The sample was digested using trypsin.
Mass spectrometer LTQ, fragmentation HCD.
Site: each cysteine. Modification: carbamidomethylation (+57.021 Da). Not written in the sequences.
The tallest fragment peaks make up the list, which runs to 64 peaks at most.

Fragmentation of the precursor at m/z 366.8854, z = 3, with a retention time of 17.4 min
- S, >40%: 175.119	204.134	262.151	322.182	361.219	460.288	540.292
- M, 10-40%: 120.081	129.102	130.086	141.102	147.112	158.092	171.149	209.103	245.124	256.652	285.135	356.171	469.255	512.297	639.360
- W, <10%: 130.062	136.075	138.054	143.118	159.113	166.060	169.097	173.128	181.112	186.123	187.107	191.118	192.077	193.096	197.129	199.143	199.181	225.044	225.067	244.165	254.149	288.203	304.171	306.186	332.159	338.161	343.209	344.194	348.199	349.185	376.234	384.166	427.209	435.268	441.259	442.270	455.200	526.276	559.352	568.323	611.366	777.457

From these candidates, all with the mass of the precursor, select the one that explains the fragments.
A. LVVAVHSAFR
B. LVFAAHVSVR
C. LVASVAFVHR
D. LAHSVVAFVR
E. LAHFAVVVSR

Chosen: E (LAHFAVVVSR). The matched b and y ions number 3 for A, 5 for B, 1 for C, 3 for D and 10 for E.

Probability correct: 0.99
Assignments: 120.081 is F immonium, 158.092 is y1-NH3, 159.113 is internal-VS-CO, 169.097 is internal-VS-H2O, 171.149 is internal-VV-CO, 175.119 is y1, 181.112 is y3++, 187.107 is internal-VS, 199.143 is internal-VV, 209.103 is internal-AH, 245.124 is y2-NH3, 262.151 is y2, 285.135 is internal-HF, 343.209 is y3-H2O, 344.194 is y3-NH3, 356.171 is internal-AHF, 361.219 is y3, 427.209 is internal-AHFA, 441.259 is a4, 460.288 is y4, 469.255 is b4, 512.297 is a5, 540.292 is b5, 559.352 is y5, 611.366 is a6, 639.360 is b6, 777.457 is y7